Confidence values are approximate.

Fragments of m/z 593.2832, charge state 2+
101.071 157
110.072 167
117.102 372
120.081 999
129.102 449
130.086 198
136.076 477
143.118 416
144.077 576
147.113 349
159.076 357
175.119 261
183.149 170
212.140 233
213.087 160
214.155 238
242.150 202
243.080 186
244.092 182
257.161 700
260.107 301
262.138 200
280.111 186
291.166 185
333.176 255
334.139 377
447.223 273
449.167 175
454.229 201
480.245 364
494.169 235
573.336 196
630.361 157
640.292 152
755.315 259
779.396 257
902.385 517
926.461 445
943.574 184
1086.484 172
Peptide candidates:
- VC(cam)FE(cam)LFADK | likely, 75%
- none of these | unlikely, 25%
Precursor neutral mass: 1184.552 Da
What each peak is:
* 147.113 = y1
* 262.138 = y2
* 333.176 = y3
* 480.245 = y4
* 779.396 = y6
* 926.461 = y7
* 1086.484 = y8
* 260.107 = b2
* 129.102 = y1-H2O
* 130.086 = y1-NH3
* 334.139 = internal FAD
* 447.223 = internal FE(cam)L
* 494.169 = internal C(cam)FE(cam)
* 120.081 = imm. F

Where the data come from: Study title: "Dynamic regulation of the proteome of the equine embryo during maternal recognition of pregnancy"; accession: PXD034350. The sample analysed here came from Equus caballus. The study examines how the proteome and transcriptome of the equine embryo change during maternal recognition of pregnancy. Embryos were collected by uterine flushing from mares on days 10 to 13 after ovulation, and proteins were compared mainly between small (≤5 mm) and large (≥7 mm) embryos. Experimental condition: material: embryo (conceptus). Enzyme used for proteolysis: trypsin. Setup: Q Exactive HF, HCD.